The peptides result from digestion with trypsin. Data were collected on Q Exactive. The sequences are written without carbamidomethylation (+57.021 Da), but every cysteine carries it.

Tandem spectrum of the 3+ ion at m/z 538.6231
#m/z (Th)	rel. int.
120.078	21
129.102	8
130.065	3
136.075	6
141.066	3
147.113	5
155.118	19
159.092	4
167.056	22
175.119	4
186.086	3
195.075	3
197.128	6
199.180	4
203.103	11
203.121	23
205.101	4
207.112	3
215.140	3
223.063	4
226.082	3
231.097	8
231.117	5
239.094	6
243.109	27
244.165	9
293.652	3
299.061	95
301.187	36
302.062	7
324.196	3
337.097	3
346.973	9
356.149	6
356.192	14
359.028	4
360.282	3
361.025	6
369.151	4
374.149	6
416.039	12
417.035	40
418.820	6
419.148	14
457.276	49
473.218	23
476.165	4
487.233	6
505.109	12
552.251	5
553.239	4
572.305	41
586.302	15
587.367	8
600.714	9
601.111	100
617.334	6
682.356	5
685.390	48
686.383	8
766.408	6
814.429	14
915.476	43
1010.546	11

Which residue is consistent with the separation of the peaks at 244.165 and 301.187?
The gap is 57.022, which matches glycine (G), residue mass 57.021.

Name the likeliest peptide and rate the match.
VMNQLLTEIDGVGPK [0.99]

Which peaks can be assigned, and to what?
147.113 -> y1, 244.165 -> y2, 301.187 -> y3, 457.276 -> y5, 572.305 -> y6, 685.390 -> y7, 814.429 -> y8, 915.476 -> y9, 231.117 -> b2, 473.218 -> b4, 586.302 -> b5, 129.102 -> y1-H2O, 1010.546 -> y10-H2O, 682.356 -> b6-NH3, 203.121 -> a2, 356.192 -> internal-NQL, 374.149 -> internal-MNQ, 487.233 -> internal-MNQL

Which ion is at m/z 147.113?
The ion y1 accounts for m/z 147.113: the last residue (K), charge 1+.

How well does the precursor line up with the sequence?
Theory gives m/z 538.6238; the error is then -1.2 ppm.